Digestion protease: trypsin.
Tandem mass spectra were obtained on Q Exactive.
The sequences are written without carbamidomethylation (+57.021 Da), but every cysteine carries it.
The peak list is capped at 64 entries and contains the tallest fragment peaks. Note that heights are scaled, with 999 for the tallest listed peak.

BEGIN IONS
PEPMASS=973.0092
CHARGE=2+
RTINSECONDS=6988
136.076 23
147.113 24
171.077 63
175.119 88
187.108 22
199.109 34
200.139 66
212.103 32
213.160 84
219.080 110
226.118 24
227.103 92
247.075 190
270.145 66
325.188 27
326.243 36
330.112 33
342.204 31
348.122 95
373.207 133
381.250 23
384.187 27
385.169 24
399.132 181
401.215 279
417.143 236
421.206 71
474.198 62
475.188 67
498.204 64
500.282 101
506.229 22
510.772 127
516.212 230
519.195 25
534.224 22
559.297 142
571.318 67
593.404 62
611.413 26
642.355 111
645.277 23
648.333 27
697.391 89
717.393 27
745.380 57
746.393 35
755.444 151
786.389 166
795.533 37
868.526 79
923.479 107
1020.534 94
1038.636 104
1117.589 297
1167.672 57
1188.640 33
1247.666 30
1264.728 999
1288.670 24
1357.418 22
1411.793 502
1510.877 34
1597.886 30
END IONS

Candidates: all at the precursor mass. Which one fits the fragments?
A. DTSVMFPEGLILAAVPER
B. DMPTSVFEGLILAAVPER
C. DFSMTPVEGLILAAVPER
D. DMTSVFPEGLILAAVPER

Candidate D: DMTSVFPEGLILAAVPER.

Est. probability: 0.99
Fragment matches: 175.119 [y1]; 187.108 [int SV]; 199.109 [int PE-CO]; 219.080 [a2]; 227.103 [int PE]; 247.075 [b2]; 330.112 [b3-H2O]; 348.122 [b3]; 384.187 [y3-NH3]; 401.215 [y3]; 417.143 [b4-H2O]; 500.282 [y4]; 506.229 [a5]; 516.212 [b5-H2O]; 534.224 [b5]; 571.318 [y5]; 642.355 [y6]; 697.391 [y13-H2O(2+)]; 755.444 [y7]; 868.526 [y8]; 1038.636 [y10]; 1167.672 [y11]; 1264.728 [y12]; 1411.793 [y13]; 1510.877 [y14]; 1597.886 [y15]